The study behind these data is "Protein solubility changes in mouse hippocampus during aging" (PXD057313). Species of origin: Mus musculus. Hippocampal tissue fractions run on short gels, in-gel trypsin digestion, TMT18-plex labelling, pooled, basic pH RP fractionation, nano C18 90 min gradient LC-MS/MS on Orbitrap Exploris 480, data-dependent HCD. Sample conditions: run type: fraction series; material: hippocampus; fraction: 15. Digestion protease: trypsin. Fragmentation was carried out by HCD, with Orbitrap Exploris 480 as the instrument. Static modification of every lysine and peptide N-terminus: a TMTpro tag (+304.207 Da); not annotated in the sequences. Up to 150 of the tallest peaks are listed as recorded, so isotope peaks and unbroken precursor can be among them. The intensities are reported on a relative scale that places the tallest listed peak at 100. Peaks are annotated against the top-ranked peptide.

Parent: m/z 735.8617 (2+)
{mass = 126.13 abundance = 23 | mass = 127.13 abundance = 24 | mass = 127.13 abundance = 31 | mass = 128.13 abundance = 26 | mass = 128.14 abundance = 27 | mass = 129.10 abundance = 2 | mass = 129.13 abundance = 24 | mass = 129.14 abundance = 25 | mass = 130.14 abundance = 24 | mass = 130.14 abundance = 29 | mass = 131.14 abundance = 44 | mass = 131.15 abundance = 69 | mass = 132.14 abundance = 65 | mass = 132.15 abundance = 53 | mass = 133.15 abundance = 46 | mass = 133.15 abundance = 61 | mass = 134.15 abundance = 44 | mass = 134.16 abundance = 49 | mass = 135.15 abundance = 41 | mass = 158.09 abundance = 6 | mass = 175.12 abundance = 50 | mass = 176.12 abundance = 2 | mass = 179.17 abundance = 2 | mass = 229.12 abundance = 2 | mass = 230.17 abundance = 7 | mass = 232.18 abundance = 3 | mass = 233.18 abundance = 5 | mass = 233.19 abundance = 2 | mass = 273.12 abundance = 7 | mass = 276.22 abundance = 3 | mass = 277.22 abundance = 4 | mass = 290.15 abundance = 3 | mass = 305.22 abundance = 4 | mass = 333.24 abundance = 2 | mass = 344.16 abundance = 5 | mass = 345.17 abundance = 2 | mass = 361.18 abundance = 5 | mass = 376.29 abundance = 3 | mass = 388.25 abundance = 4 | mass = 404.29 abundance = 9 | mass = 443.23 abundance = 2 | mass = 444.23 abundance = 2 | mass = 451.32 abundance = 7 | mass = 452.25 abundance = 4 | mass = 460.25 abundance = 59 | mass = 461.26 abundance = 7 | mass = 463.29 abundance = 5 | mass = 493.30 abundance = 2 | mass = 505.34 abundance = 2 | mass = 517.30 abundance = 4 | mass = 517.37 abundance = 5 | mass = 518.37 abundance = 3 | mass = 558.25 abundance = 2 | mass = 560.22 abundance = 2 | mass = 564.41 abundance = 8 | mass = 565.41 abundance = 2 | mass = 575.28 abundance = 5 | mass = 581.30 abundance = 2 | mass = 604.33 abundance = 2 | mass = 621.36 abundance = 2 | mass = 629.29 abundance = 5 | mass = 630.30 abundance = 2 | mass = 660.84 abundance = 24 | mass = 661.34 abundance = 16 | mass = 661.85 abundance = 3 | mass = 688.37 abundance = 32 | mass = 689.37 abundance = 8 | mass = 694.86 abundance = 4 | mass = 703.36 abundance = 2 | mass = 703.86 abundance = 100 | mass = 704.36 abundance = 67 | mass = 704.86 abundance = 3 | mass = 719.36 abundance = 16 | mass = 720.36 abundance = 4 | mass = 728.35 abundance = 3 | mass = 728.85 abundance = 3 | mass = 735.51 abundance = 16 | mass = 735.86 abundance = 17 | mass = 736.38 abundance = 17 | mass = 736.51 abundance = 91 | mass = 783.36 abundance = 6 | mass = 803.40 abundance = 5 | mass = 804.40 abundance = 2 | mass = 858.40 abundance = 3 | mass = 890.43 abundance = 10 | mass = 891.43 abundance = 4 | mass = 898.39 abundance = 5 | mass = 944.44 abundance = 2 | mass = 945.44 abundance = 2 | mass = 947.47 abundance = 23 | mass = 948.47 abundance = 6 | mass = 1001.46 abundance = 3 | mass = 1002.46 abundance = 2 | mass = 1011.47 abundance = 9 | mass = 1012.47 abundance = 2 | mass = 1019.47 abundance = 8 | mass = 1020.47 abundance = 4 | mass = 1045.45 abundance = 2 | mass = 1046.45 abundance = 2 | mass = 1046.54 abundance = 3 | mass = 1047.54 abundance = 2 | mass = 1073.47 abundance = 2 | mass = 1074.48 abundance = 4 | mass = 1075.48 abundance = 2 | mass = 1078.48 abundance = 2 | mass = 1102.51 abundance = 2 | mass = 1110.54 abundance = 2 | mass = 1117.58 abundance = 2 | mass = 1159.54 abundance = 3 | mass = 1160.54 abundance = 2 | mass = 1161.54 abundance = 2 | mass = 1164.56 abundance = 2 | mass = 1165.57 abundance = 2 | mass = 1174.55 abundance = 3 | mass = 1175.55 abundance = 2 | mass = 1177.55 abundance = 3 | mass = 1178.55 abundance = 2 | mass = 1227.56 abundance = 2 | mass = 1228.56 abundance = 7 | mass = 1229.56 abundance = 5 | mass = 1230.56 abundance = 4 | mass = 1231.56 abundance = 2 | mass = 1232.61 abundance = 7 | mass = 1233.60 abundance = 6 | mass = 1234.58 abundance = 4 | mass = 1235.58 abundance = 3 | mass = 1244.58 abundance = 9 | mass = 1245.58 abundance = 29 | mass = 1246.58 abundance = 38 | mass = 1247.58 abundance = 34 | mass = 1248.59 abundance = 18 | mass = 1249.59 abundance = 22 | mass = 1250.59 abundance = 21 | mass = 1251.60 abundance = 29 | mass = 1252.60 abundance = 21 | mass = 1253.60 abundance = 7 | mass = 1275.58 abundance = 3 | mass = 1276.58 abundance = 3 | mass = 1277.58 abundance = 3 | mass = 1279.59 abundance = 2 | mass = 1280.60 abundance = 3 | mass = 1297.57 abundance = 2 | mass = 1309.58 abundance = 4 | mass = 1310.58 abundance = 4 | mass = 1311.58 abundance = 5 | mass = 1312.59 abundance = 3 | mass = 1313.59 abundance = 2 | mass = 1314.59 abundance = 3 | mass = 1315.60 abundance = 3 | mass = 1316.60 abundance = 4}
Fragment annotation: 175.12 [y1] | 290.15 [y2] | 361.18 [y3] | 460.25 [y4] | 575.28 [y5] | 688.37 [y6] | 803.40 [y7] | 890.43 [y8] | 1019.47 [y9] | 452.25 [b1] | 581.30 [b2] | 783.36 [b4] | 1011.47 [b6] | 1110.54 [b7] | 158.09 [y1-NH3] | 273.12 [y2-NH3] | 344.16 [y3-NH3] | 443.23 [y4-NH3] | 558.25 [y5-NH3] | 1001.46 [y9-H2O] | 517.30 [b2-CH4SO] | 604.33 [b3-CH4SO] | 719.36 [b4-CH4SO] | 947.47 [b6-CH4SO] | 1046.54 [b7-CH4SO] | 1117.58 [b8-CH4SO] | 1232.61 [b9-CH4SO] | 703.86 [prec-CH4SO²⁺] | 735.86 [prec²⁺] | 305.22 [tag ion] | 126.13 [reporter] | 127.13 [reporter] | 127.13 [reporter] | 128.13 [reporter] | 128.14 [reporter] | 129.13 [reporter] | 129.14 [reporter] | 130.14 [reporter] | 130.14 [reporter] | 131.14 [reporter] | 131.15 [reporter] | 132.14 [reporter] | 132.15 [reporter] | 133.15 [reporter] | 133.15 [reporter] | 134.15 [reporter] | 134.16 [reporter] | 135.15 [reporter] | 176.12 [y1+i] | 461.26 [y4+i] | 689.37 [y6+i] | 704.36 [prec-CH4SO²⁺+i] | 704.86 [prec-CH4SO²⁺+2i] | 720.36 [b4-CH4SO+i] | 804.40 [y7+i] | 891.43 [y8+i] | 948.47 [b6-CH4SO+i] | 1002.46 [y9-H2O+i] | 1012.47 [b6+i] | 1020.47 [y9+i] | 1047.54 [b7-CH4SO+i]
Matches:
- M(ox)ESDLDVADR (confidence 99%)
PTMs: oxidation on M1; Monoisotopic mass: 1469.6993 Da; Explained intensity: 66%; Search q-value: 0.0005; Protein: Synaptosomal-associated protein 47 (Snap47, Q8R570); Residues: 157-166; Species: Mus musculus; Measured neutral mass: 1469.709 Da